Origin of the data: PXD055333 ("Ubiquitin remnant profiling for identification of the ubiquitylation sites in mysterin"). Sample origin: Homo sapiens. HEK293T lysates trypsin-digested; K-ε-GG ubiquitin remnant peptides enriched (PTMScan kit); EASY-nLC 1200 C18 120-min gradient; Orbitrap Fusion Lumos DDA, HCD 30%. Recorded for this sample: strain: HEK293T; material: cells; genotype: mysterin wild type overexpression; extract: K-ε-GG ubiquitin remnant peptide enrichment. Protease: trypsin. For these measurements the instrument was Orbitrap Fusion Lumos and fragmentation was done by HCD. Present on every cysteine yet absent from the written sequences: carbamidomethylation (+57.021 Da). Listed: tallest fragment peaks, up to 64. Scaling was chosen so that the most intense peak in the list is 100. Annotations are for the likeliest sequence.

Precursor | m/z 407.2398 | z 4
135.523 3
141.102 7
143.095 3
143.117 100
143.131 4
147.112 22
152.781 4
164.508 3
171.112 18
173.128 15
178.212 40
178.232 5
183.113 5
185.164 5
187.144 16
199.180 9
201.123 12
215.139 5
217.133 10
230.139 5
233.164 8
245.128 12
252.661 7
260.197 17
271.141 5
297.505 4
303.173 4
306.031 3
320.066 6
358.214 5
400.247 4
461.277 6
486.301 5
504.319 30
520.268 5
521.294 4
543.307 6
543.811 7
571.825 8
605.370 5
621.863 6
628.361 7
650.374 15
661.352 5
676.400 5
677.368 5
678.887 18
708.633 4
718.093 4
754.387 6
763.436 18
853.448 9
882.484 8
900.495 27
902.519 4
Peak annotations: y1+ at 147.11; y2+ at 260.20; y4+ at 504.32; y4++ at 252.66; y5+ at 605.37; y6+ at 676.40; y7+ at 763.44; y8+ at 900.50; y9++ at 571.83; y10++ at 628.36; y11++ at 678.89; b2+ at 171.11; y8-H2O+ at 882.48; a2+ at 143.12; int VT-CO at 173.13; int VT-H2O at 183.11; int TL-CO at 187.14; int VT at 201.12; int TL at 215.14; int PF-CO at 217.13; int PF at 245.13; int PFL at 358.21
Possible peptides:
* GLVTLK(gg)HSATPFLK 0.99
Monoisotopic mass: 1624.9301 Da
Precursor error: +0.0 ppm
Bonds covered: 11 of 13
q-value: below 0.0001
From protein: Asparagine synthetase [glutamine-hydrolyzing] (ASNS, P08243)
Species: Homo sapiens
Measured neutral mass: 1624.930 Da
Order taken from the database: G1-L2, P11-F12